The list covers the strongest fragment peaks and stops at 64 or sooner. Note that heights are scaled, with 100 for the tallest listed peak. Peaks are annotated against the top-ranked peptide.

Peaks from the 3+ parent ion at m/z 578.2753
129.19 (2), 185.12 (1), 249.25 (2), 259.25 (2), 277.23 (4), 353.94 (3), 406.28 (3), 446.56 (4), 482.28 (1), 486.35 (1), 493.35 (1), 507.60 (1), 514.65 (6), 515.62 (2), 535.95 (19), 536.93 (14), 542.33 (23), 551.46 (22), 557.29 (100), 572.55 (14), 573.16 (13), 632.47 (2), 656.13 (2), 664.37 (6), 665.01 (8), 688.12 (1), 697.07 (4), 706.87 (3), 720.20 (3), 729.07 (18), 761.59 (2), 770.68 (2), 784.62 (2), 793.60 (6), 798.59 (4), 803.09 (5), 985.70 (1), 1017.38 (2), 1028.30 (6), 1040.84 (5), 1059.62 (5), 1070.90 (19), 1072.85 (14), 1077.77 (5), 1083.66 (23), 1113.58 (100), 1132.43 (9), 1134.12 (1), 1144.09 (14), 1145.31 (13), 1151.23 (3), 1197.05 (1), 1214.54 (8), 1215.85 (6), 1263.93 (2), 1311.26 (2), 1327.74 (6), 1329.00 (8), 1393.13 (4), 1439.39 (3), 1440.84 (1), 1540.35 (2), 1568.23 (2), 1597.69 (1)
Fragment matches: 1077.77 y8, 1214.54 y9 +H, 1327.74 y10 +L, 664.37 y10^2, 729.07 y11^2 +E, 793.60 y12^2 +E, 277.23 b2 +M(ox)E, 406.28 b3 +E, 542.33 y4-17, 1059.62 y8-18, 706.87 b11-18^2, 249.25 a2, 572.55 parent-18^3
Candidates:
- M(ox)EELHNQEM(ox)QKRK, almost certain, 99%
Modifications: oxidation on M1 and oxidation on M9
Formula: C69H117N23O25S2
Theoretical neutral mass: 1731.8032 Da
Matched intensity: 18%
Backbone bonds with an ion: 5 of 12
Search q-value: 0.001
Source protein: Splicing factor, proline- and glutamine-rich (SFPQ, P23246)
Position in protein: 549-561
Organism: Homo sapiens

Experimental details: Material from Homo sapiens was analysed. In vitro kinase assay testing whether LRRK2 phosphorylates amyloid precursor protein (APP751), with phosphosites mapped by LC-MS/MS and quantification of the T724-containing peptide. Recorded for this sample: material: recombinant APP751 protein, in vitro kinase reaction; treatment: LRRK2 wild-type full-length kinase assay; extract: in-gel digest (SDS-PAGE). Proteolytic enzyme: trypsin. MS/MS acquired on Orbitrap Fusion. Low-resolution MS/MS; allow 0.5 m/z on fragment masses.